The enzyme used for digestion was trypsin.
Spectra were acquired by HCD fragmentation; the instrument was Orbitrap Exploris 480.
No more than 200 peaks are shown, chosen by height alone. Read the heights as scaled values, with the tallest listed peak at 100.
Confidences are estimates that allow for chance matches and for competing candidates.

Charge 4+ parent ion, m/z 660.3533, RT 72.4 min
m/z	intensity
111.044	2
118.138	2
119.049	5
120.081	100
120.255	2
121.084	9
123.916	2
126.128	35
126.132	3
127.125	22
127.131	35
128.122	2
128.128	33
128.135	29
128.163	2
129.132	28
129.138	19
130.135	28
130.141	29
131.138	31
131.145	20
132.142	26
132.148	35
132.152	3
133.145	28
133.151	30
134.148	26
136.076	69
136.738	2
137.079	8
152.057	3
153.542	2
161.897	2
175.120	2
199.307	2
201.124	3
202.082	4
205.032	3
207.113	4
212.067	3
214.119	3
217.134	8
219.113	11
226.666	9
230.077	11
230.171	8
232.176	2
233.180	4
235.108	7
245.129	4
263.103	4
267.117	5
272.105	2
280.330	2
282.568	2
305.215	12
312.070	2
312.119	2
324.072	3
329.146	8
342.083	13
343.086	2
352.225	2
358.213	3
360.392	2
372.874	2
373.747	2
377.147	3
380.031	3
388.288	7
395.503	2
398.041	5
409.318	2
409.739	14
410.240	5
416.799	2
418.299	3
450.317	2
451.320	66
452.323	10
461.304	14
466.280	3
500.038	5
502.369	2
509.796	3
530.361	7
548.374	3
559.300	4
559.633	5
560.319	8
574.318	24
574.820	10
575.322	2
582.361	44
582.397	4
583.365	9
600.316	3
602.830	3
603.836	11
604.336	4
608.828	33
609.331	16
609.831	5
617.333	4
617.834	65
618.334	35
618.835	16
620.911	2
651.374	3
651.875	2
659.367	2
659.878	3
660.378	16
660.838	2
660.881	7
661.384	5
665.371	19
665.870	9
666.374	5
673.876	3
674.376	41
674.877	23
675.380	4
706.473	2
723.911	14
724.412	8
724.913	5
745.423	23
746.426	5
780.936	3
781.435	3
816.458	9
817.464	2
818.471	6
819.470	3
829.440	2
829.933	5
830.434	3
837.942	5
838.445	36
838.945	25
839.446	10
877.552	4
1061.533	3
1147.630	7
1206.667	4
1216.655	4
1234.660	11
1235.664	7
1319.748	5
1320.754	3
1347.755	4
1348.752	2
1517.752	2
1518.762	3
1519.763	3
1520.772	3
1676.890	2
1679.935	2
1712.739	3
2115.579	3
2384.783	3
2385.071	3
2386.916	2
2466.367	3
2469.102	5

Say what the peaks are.
451.320,y(1)
582.361,y(2)
745.423,y(3)
816.458,y(4)
352.225,b(3)(2+)
818.471,b(4)
409.739,b(4)(2+)
466.280,b(5)(2+)
509.796,b(6)(2+)
1147.630,b(7)
574.318,b(7)(2+)
1234.660,b(8)
617.834,b(8)(2+)
1347.755,b(9)
674.376,b(9)(2+)
723.911,b(10)(2+)
780.936,b(11)(2+)
838.445,b(12)(2+)
1061.533,y(6)-17
1216.655,b(8)-18
608.828,b(8)-18(2+)
665.371,b(9)-18(2+)
829.440,b(12)-18(2+)
829.933,b(12)-17(2+)
1206.667,a(8)
1319.748,a(9)
201.124,int LS
202.082,int ND-28
207.113,int AY-28
214.119,int VN
219.113,int FA
230.077,int ND
235.108,int AY
263.103,int DF
329.146,int VND
377.147,int NDF
120.081,imm. F
136.076,imm. Y
305.215,tag ion
126.128,reporter ion
126.132,reporter ion
127.125,reporter ion
127.131,reporter ion
128.122,reporter ion
128.128,reporter ion
128.135,reporter ion
129.132,reporter ion
129.138,reporter ion
130.135,reporter ion
130.141,reporter ion
131.138,reporter ion
131.145,reporter ion
132.142,reporter ion
132.148,reporter ion
132.152,reporter ion
133.145,reporter ion
133.151,reporter ion
134.148,reporter ion
121.084,imm. F M+1
137.079,imm. Y M+1
410.240,b(4)(2+) M+1
452.323,y(1) M+1
574.820,b(7)(2+) M+1
575.322,b(7)(2+) M+2
583.365,y(2) M+1
609.331,b(8)-18(2+) M+1
609.831,b(8)-18(2+) M+2
618.334,b(8)(2+) M+1
618.835,b(8)(2+) M+2
665.870,b(9)-18(2+) M+1
666.374,b(9)-18(2+) M+2
674.877,b(9)(2+) M+1
675.380,b(9)(2+) M+2
724.412,b(10)(2+) M+1
724.913,b(10)(2+) M+2
746.426,y(3) M+1
781.435,b(11)(2+) M+1
817.464,y(4) M+1
819.470,b(4) M+1
830.434,b(12)-17(2+) M+1
838.945,b(12)(2+) M+1
839.446,b(12)(2+) M+2
1235.664,b(8) M+1
1320.754,a(9) M+1
1348.752,b(9) M+1

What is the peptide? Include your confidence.
(tmtpro)-RLEDLSESIVNDFAYMK(tmtpro) (confident)

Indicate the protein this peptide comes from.
Transmembrane emp24 domain-containing protein 10 (TMED10, P49755), residues 153 to 169.

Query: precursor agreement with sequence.
Computed m/z 660.3565, giving -4.9 ppm error.

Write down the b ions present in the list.
b3, b4, b5, b6, b7, b8, b9, b10, b11 and b12.